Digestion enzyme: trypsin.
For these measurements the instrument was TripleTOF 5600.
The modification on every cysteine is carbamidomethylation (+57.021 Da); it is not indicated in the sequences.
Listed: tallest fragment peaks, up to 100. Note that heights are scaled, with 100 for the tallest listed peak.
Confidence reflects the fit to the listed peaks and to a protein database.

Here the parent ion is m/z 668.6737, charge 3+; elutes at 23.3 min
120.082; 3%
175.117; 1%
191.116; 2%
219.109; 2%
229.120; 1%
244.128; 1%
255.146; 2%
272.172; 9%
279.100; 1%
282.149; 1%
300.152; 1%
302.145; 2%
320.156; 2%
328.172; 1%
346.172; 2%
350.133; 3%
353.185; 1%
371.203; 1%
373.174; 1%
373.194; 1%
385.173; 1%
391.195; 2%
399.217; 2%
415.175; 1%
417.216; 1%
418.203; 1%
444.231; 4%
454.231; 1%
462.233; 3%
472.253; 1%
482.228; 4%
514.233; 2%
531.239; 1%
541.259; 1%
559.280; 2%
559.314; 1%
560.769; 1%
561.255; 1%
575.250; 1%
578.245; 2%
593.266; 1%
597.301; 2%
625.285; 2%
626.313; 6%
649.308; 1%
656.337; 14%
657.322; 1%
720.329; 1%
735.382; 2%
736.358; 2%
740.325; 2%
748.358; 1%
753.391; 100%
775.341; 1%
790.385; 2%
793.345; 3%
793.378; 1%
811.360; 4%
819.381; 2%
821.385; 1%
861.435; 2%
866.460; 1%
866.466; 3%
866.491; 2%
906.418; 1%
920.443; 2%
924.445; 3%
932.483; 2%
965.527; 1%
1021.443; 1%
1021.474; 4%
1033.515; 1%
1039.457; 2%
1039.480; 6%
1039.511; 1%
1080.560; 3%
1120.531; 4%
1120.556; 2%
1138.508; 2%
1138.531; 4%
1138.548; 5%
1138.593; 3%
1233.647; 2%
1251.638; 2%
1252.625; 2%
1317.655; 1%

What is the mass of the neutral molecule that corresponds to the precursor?
Taking the proton mass 1.00728 off the m/z and then multiplying by 3 gives 2002.999 Da.

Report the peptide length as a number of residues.
The peptide has 19 residues.

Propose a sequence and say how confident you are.
AFTAAYDALDVLPPSAEPR (firm, 99%)

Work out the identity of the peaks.
y7 (753.391); y6 (656.337); y2 (272.172); b10 (1039.480); b11 (1138.548); b11-H2O (1120.531); b10-H2O (1021.474); b5-H2O (444.231); b8 (811.360); b8-H2O (793.345); int AYD (350.133); b5 (462.233); y8 (866.466); y10 (1080.560); b9 (924.445); F immonium (120.082); y7-H2O (735.382); y2-NH3 (255.146); y5 (559.280); y7-NH3 (736.358); b2 (219.109); b12 (1251.638); a2 (191.116); b3 (320.156); b4 (391.195); b3-H2O (302.145); b7 (740.325); y1 (175.117); int PSAE (385.173); y4 (472.253); y9 (965.527); int DAL (300.152); b9-H2O (906.418); int TAA (244.128); b4-H2O (373.194); int LD (229.120)

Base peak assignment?
mz=753.391; ion=y7; description=the last 7 residues (PPSAEPR), charge 1+

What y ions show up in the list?
y1, y2, y4, y5, y6, y7, y8, y9 and y10.